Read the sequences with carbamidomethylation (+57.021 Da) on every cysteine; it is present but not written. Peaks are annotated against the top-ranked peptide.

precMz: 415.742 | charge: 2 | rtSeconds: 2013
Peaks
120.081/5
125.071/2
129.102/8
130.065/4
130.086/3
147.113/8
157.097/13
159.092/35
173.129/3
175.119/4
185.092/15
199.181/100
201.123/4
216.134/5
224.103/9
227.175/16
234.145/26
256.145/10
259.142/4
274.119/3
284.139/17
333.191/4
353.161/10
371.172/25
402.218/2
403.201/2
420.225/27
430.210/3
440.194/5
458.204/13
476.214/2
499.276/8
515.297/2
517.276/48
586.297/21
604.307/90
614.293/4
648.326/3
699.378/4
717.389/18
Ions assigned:
| m/z | ion |
|---|---|
| 147.113 | y1 +K |
| 234.145 | y2 +S |
| 420.225 | y3 +W |
| 517.276 | y4 +P |
| 259.142 | y4(2+) |
| 604.307 | y5 +S |
| 717.389 | y6 +I |
| 227.175 | b2 +LI |
| 129.102 | y1-H2O |
| 130.086 | y1-NH3 |
| 216.134 | y2-H2O |
| 403.201 | y3-NH3 |
| 586.297 | y5-H2O |
| 699.378 | y6-H2O |
| 199.181 | a2 |
| 157.097 | int(SP-CO) |
| 173.129 | int(IS-CO) |
| 185.092 | int(SP) |
| 201.123 | int(IS) |
| 256.145 | int(PW-CO) |
| 274.119 | int(WS) |
| 284.139 | int(PW) |
| 353.161 | int(SPW-H2O) |
| 371.172 | int(SPW) |
| 458.204 | int(SPWS) |
| 159.092 | imm. W |
Sequence: LISPWSK
Probability correct: 0.99
Modifications: none
Chemical formula: C40H63N9O10
Calculated mass: 829.4698 Da
Cleavages seen: 6 of 6
Source protein: Immunity-related GTPase family M protein 3 (Igtp, Q9DCE9)
Position in protein: 28-34
Neutral mass: 829.469 Da
Residues the ladder does not order: none

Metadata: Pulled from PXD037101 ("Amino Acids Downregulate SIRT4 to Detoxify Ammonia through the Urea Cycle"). Origin (species): Mus musculus. The study asks how amino acids regulate ammonia removal and shows that SIRT4 removes lysine carbamylation from ornithine transcarbamylase (OTC K307) to inactivate it. These two runs are carbamyl-lysine-enriched peptide analyses of mouse liver, used to screen for carbamylated proteins. Experimental condition: material: liver; extract: carbamyl-lysine peptide immunoenrichment. The proteins were cleaved with trypsin. MS2 spectra: HCD, acquired on Orbitrap Fusion Lumos.